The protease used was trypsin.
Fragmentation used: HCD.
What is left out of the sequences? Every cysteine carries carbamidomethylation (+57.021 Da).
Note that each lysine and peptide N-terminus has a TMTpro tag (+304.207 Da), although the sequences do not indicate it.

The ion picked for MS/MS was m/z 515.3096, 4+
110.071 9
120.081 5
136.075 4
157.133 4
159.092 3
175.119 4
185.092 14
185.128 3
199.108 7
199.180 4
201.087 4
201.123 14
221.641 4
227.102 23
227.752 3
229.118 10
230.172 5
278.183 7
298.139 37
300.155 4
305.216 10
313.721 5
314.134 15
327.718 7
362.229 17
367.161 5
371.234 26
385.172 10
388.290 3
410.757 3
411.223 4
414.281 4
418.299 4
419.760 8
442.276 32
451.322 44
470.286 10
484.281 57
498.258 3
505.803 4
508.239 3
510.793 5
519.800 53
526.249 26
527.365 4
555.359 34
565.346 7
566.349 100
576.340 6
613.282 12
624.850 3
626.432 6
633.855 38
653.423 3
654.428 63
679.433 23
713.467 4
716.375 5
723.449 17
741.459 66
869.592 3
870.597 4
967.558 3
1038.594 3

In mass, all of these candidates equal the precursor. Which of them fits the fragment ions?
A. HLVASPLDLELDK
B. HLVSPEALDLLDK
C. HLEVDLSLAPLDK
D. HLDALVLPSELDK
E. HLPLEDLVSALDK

(B)
Matched b and y ions per candidate: 9 for A, 18 for B, 7 for C, 7 for D and 7 for E.

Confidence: very strong
Assigned peaks: Imm-H = 110.071; int. AL-CO = 157.133; int. SP = 185.092; int. AL = 185.128; int. PE-CO = 199.108; int. EA = 201.087; int. LD-CO = 201.123; b1^2+ = 221.641; int. PE = 227.102; int. LD = 229.118; b2^2+ = 278.183; int. PEA = 298.139; int. ALD = 300.155; whole tag = 305.216; int. SPE = 314.134; b3^2+ = 327.718; b4-H2O^2+ = 362.229; b4^2+ = 371.234; int. SPEA = 385.172; b5-H2O^2+ = 410.757; int. PEAL = 411.223; a1 = 414.281; b5^2+ = 419.760; b1 = 442.276; y1 = 451.322; b6^2+ = 484.281; b7-H2O^2+ = 510.793; b7^2+ = 519.800; int. PEALD = 526.249; a2 = 527.365; b2 = 555.359; y2 = 566.349; b8^2+ = 576.340; b9-H2O^2+ = 624.850; a3 = 626.432; b9^2+ = 633.855; b3 = 654.428; y3 = 679.433; a4 = 713.467; b4-H2O = 723.449; b4 = 741.459; b6 = 967.558; b7 = 1038.594